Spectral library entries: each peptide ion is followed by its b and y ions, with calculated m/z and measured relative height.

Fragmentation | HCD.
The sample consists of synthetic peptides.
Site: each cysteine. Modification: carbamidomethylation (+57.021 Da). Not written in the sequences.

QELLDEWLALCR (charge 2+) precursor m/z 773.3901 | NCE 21
175.119: I = 19 y1
258.108: I = 29 b2
335.150: I = 69 y2
371.193: I = 39 b3
448.234: I = 58 y3
484.277: I = 22 b4
519.271: I = 100 y4
599.304: I = 8 b5
632.355: I = 61 y5
644.840: I = 7 y10(2+)
728.346: I = 21 b6
818.434: I = 53 y6
914.425: I = 16 b7
947.477: I = 38 y7
1027.510: I = 22 b8
1062.504: I = 78 y8
1098.547: I = 21 b9
1175.588: I = 31 y9
1211.631: I = 14 b10
1288.672: I = 29 y10

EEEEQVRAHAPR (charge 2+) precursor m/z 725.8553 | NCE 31
175.119: I = 34 y1
259.092: I = 14 b2
272.172: I = 33 y2
343.209: I = 22 y3
403.741: I = 6 y7(2+)
467.770: I = 42 y8(2+)
480.268: I = 23 y4
532.291: I = 65 y9(2+)
551.305: I = 21 y5
590.273: I = 7 b10(2+)
596.813: I = 100 y10(2+)
661.334: I = 83 y11(2+)
900.406: I = 15 b7
1108.502: I = 20 b9
1179.539: I = 42 b10
1276.592: I = 12 b11

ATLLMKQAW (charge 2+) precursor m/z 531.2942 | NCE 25
173.092: I = 28 b2
205.097: I = 100 y1
276.134: I = 15 y2
286.176: I = 20 b3
388.710: I = 2 y6(2+)
399.260: I = 18 b4
404.193: I = 9 y3
445.252: I = 23 y7(2+)
495.776: I = 3 y8(2+)
530.301: I = 6 b5
532.288: I = 24 y4
663.328: I = 87 y5
776.412: I = 72 y6
786.454: I = 18 b7
857.491: I = 77 b8
889.496: I = 47 y7
990.544: I = 3 y8

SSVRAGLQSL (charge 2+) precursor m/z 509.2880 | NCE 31
132.102: I = 36 y1
175.071: I = 9 b2
219.134: I = 65 y2
336.195: I = 7 b7(2+)
347.193: I = 4 y3
400.225: I = 7 b8(2+)
430.241: I = 15 b4
443.741: I = 11 b9(2+)
501.278: I = 6 b5
558.299: I = 20 b6
671.383: I = 79 b7
744.436: I = 10 y7
799.442: I = 100 b8
843.505: I = 7 y8
886.474: I = 27 b9

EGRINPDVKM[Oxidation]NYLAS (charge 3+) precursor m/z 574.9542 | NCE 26
106.050: I = 57 y1
177.087: I = 99 y2
285.653: I = 1 b5(2+)
290.171: I = 4 y3
343.172: I = 6 b3
391.693: I = 14 b7(2+)
441.227: I = 6 b8(2+)
456.257: I = 10 b4
570.299: I = 71 b5
577.282: I = 3 y10(2+)
635.814: I = 87 b11(2+)
717.346: I = 100 b12(2+)
773.888: I = 58 b13(2+)
782.379: I = 26 b7
809.406: I = 17 b14(2+)
842.408: I = 4 y7
881.448: I = 49 b8
941.476: I = 1 y8
1009.543: I = 4 b9

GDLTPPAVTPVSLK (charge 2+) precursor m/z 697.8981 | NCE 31
147.113: I = 3 y1
260.197: I = 1 y2
286.140: I = 9 b3
347.229: I = 2 y3
387.187: I = 13 b4
456.282: I = 20 y9(2+)
504.808: I = 100 y10(2+)
543.350: I = 9 y5
644.398: I = 6 y6
743.466: I = 4 y7
814.503: I = 8 y8
911.556: I = 24 y9
1008.609: I = 54 y10
1109.656: I = 3 y11

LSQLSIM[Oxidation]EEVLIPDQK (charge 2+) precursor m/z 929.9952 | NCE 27
275.171: I = 10 y2
329.182: I = 9 b3
390.198: I = 2 y3
442.266: I = 4 b4
487.251: I = 100 y4
529.298: I = 2 b5
600.335: I = 10 y5
642.382: I = 1 b6
713.419: I = 5 y6
789.417: I = 1 b7
812.488: I = 2 y7
918.460: I = 1 b8
941.530: I = 2 y8
1047.503: I = 2 b9
1070.573: I = 3 y9
1146.571: I = 5 b10
1217.608: I = 6 y10
1259.655: I = 5 b11
1330.692: I = 3 y11
1372.739: I = 2 b12
1417.724: I = 7 y12
1530.808: I = 2 y13

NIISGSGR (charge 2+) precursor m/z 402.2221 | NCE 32
175.119: I = 23 y1
228.134: I = 20 b2
232.140: I = 2 y2
319.172: I = 2 y3
341.218: I = 3 b3
376.194: I = 13 y4
463.226: I = 64 y5
576.310: I = 100 y6
689.394: I = 2 y7

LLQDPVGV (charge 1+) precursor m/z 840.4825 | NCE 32
175.108: I = 3 y2
227.175: I = 17 b2
274.176: I = 8 y3
355.234: I = 11 b3
371.229: I = 100 y4
470.261: I = 27 b4
486.256: I = 21 y5
567.314: I = 8 b5
614.314: I = 4 y6
666.382: I = 10 b6
723.404: I = 7 b7
727.398: I = 1 y7

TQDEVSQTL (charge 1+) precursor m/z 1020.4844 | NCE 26
132.102: I = 2 y1
230.114: I = 37 b2
233.150: I = 5 y2
345.140: I = 24 b3
361.208: I = 10 y3
448.240: I = 13 y4
474.183: I = 100 b4
547.309: I = 12 y5
573.251: I = 98 b5
660.284: I = 42 b6
676.351: I = 3 y6
788.342: I = 36 b7
791.378: I = 6 y7
889.390: I = 51 b8

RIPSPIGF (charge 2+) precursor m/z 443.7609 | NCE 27
166.086: I = 62 y1
223.108: I = 73 y2
270.192: I = 6 b2
276.169: I = 13 b5(2+)
332.711: I = 1 b6(2+)
361.221: I = 3 b7(2+)
433.245: I = 4 y4
454.277: I = 42 b4
551.330: I = 2 b5
617.329: I = 3 y6
664.414: I = 100 b6
721.436: I = 44 b7

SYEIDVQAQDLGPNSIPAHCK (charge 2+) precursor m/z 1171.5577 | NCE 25
307.143: I = 8 y2
380.145: I = 15 b3
444.202: I = 5 y3
608.256: I = 8 b5
612.292: I = 100 y5
707.325: I = 19 b6
725.376: I = 5 y6
818.399: I = 5 y15(2+)
835.383: I = 5 b7
867.933: I = 21 y16(2+)
906.420: I = 5 b8
925.447: I = 5 y17(2+)
981.989: I = 6 y18(2+)
1023.504: I = 17 y9
1034.479: I = 6 b9
1080.526: I = 33 y10
1149.506: I = 18 b10
1193.609: I = 21 y11
1262.590: I = 8 b11
1308.636: I = 18 y12
1319.611: I = 6 b12
1507.732: I = 15 y14
1635.791: I = 6 y15